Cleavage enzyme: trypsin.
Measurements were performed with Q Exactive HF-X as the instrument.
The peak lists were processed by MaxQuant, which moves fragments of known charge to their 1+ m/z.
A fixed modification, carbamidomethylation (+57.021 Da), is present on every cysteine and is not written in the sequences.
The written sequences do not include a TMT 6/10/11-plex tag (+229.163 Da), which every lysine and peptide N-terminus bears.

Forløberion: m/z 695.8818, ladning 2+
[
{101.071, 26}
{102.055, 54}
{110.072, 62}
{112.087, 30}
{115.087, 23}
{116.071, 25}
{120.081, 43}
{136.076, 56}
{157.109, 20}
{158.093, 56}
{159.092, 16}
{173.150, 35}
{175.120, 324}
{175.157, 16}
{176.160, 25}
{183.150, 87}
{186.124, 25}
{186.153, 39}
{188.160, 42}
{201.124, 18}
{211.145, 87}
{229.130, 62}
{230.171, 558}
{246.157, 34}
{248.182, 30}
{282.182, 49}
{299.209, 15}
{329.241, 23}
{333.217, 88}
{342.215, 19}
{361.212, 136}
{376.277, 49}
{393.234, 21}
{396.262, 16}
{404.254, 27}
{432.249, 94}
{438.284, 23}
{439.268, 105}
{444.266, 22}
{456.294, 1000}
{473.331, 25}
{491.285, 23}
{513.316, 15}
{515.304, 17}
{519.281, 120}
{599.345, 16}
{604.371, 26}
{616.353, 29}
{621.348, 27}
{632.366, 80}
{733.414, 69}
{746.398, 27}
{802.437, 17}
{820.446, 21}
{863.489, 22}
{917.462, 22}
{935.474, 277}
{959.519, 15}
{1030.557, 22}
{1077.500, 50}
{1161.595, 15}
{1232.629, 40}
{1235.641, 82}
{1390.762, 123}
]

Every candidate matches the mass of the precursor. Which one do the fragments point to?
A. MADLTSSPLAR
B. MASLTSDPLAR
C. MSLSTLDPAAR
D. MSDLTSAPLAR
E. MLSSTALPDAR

MASLTSDPLAR (B). Matched b and y ions stand at 8 for A, 12 for B, 4 for C, 6 for D and 6 for E.

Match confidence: very high, 99%
Fragment matches:
ion	m/z
y1 +R	175.120
y2 +A	246.157
y4 +PL	456.294
y9	959.519
y10 +A	1030.557
b1 +M	361.212
b2 +A	432.249
b3 +S	519.281
b4 +L	632.366
b5 +T	733.414
b6 +S	820.446
b7 +D	935.474
y1-H2O	157.109
y1-NH3	158.093
y2-NH3	229.130
y3-NH3	342.215
y4-H2O	438.284
y4-NH3	439.268
b6-H2O	802.437
b7-H2O	917.462
a1	333.217
a2	404.254
a3	491.285
a4	604.371
p	1390.762
int(PL-CO)	183.150
int(SL)	201.124
int(PL)	211.145
int(PLA)	282.182
immonium R-NH3	112.087
intact tag	230.171